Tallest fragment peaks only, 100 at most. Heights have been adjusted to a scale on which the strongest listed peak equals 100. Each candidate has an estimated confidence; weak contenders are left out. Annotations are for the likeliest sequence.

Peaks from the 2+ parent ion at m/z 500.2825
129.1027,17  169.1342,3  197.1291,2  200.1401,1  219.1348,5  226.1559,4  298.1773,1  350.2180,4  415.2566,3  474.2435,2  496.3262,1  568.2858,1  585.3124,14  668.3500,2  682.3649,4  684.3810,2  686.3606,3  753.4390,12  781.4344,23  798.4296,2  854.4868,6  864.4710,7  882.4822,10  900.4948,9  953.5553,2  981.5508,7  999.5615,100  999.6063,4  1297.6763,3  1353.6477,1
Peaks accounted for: y2 at 219.1348; internal-PVT at 298.1773; y4 at 415.2566; b5-17 at 568.2858; b5 at 585.3124; b6 at 682.3649; a7 at 753.4390; b7 at 781.4344; a8 at 854.4868; b8-18 at 864.4710; b8 at 882.4822; prec at 999.5615
Top candidate: RENGKPVTV
Conf.: 99%
Share of listed intensity explained: 73%; Cleavages seen: 4 of 8; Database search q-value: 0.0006; Source protein: Motile sperm domain-containing protein 2 (MOSPD2, Q8NHP6); Location: 139-147; Organism: Homo sapiens; Measured neutral mass: 998.550 Da; Stretches of unproven order: R1-K5

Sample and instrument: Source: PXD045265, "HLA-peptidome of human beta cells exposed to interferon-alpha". The sample comes from Homo sapiens. Sample details: strain: ECN90 beta-cell line; material: pancreatic beta cells; treatment: interferon-alpha; fraction: odd HPLC fractions pool. Protease digestion: not performed. Mass spectrometer: Q Exactive HF.